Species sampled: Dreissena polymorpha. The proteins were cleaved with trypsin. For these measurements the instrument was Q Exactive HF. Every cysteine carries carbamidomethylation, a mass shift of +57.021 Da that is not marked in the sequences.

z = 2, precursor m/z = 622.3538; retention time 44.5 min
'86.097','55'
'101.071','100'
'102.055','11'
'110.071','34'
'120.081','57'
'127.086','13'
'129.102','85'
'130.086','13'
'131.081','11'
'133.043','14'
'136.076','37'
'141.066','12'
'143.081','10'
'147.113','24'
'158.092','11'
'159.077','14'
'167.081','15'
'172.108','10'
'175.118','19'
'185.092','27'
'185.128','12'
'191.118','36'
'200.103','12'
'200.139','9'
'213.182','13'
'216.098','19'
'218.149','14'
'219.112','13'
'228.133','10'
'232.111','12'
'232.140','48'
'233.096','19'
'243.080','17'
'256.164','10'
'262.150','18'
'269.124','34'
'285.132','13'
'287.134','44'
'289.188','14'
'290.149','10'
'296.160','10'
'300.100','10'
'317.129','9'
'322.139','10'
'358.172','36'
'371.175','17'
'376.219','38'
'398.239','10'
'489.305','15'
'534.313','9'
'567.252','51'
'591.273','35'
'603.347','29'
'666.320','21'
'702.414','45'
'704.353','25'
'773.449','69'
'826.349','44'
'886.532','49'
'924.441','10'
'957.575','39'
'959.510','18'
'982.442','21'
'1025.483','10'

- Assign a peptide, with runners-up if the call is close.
  1. ASQALAVNISAAK - very strong

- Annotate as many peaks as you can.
  immonium L/I (86.10) | immonium Q (101.07) | y1-H2O (129.10) | y1-NH3 (130.09) | a2 (131.08) | b2-H2O (141.07) | y1 (147.11) | b2 (159.08) | y2-H2O (200.14) | y2 (218.15) | int. ALA (256.16) | b3-H2O (269.12) | b3 (287.13) | y3 (289.19) | b4 (358.17) | y4 (376.22) | int. LAVN (398.24) | y5 (489.31) | y11-H2O++ (534.31) | y6 (603.35) | y7 (702.41) | y8 (773.45) | y9 (886.53) | y10 (957.58)
Probably co-isolated: AFTGYLGGDQSK [z=2] - b2 (219.11) | y6 (591.27) | y7 (704.35) | y9 (924.44) | y10 (1025.48)